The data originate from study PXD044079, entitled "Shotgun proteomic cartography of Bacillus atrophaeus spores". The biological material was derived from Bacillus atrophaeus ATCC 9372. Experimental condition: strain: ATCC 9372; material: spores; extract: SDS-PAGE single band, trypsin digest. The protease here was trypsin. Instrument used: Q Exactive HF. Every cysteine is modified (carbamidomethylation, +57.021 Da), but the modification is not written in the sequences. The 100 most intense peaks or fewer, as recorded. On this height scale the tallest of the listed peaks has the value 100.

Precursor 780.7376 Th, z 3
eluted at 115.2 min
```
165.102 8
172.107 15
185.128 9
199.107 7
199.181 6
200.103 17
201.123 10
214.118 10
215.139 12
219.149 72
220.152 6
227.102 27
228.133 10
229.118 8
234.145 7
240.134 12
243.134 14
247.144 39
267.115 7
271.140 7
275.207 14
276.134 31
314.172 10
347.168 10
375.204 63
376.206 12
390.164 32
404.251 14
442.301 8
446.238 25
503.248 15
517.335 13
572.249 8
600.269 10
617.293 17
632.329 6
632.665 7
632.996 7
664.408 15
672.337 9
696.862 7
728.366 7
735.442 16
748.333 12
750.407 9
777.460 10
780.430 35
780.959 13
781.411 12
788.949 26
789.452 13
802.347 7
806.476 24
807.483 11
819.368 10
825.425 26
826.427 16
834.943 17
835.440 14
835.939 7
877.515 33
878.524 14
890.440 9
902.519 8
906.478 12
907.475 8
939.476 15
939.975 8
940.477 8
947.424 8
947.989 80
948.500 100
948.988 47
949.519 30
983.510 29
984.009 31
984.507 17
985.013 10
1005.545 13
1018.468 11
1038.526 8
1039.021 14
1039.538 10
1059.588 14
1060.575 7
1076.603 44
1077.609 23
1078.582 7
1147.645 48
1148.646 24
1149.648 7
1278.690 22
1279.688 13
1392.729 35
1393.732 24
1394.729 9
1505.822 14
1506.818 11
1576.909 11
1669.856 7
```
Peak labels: 275.207 [y2] | 404.251 [y3] | 517.335 [y4] | 664.408 [y5] | 735.442 [y6] | 806.476 [y7] | 877.515 [y8] | 1076.603 [y10] | 1147.645 [y11] | 1278.690 [y12] | 1392.729 [y13] | 696.862 [y13++] | 1505.822 [y14] | 834.943 [y15++] | 947.989 [y17++] | 983.510 [y18++] | 247.144 [b2] | 375.204 [b3] | 446.238 [b4] | 672.337 [b6] | 1059.588 [y10-NH3] | 939.476 [y17-NH3++] | 1038.526 [y19-H2O++] | 1039.021 [y19-NH3++] | 219.149 [a2] | 172.107 [int. QA-CO] | 199.107 [int. PE-CO] | 200.103 [int. QA] | 214.118 [int. AAA] | 215.139 [int. IE-CO] | 227.102 [int. PE] | 228.133 [int. LN] | 243.134 [int. IE] | 271.140 [int. AQA] | 276.134 [int. FQ] | 390.164 [int. PEY] | 503.248 [int. PEYL] | 617.293 [int. PEYLN] | 748.333 [int. PEYLNM] | 220.152 [a2 13C] | 376.206 [b3 13C] | 807.483 [y7 13C] | 835.440 [y15++ 13C] | 835.939 [y15++ 13C2] | 878.524 [y8 13C] | 939.975 [y17-NH3++ 13C] | 940.477 [y17-NH3++ 13C2] | 984.009 [y18++ 13C] | 984.507 [y18++ 13C2] | 985.013 [y18++ 13C3] | 1077.609 [y10 13C] | 1148.646 [y11 13C] | 1149.648 [y11 13C2] | 1279.688 [y12 13C] | 1393.732 [y13 13C] | 1394.729 [y13 13C2] | 1506.818 [y14 13C]
Possible identities:
1. VFQAPEYLNMAQAAAAFIEKK [0.99]
PTMs: none; Theoretical neutral mass: 2339.1984 Da; Matched intensity: 66%; Bond coverage: 16 of 20; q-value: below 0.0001; Residues the ladder does not order: V1-F2, P5-E6, Q12-A13